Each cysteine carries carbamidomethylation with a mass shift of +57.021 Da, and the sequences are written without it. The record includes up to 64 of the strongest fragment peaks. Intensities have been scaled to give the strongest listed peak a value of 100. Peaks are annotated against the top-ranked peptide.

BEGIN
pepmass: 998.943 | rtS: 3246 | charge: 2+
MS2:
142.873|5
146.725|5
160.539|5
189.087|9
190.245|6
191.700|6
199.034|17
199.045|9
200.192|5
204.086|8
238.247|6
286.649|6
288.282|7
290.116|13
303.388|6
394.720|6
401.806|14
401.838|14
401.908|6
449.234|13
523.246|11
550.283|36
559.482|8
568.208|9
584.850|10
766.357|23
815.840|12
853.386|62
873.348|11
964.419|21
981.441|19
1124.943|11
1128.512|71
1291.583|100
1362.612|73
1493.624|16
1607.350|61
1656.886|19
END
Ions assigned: {"y4": 449.234, "y5 +T": 550.283, "y7 +TD": 766.357, "y8 +S": 853.386, "y9 +Q": 981.441, "y10 +F": 1128.512, "y11 +Y": 1291.583, "y12 +A": 1362.612, "b2 +ST": 189.087, "y9-NH3": 964.419, "int(SMA)": 290.116}
Plausible peptides:
- STLDSMAYFQSTDTSNTK (prob. 99%)
Modifications: none
Elemental formula: C83H129N21O34S
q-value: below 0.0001
Protein match: GMP synthase (glutamine-hydrolyzing) (G4M0Y0)
Order not shown by the fragments: S1-T2, L3-M6, T12-D13, S15-K18

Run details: The sample derives from Schistosoma mansoni. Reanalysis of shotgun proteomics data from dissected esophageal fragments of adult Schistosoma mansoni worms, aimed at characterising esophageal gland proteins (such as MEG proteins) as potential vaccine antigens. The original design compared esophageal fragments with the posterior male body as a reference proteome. The sample: material: esophageal fragment of adult worm; time: adult, 45 days after mouse infection. Enzyme used for proteolysis: trypsin. Instrument: Q Exactive HF.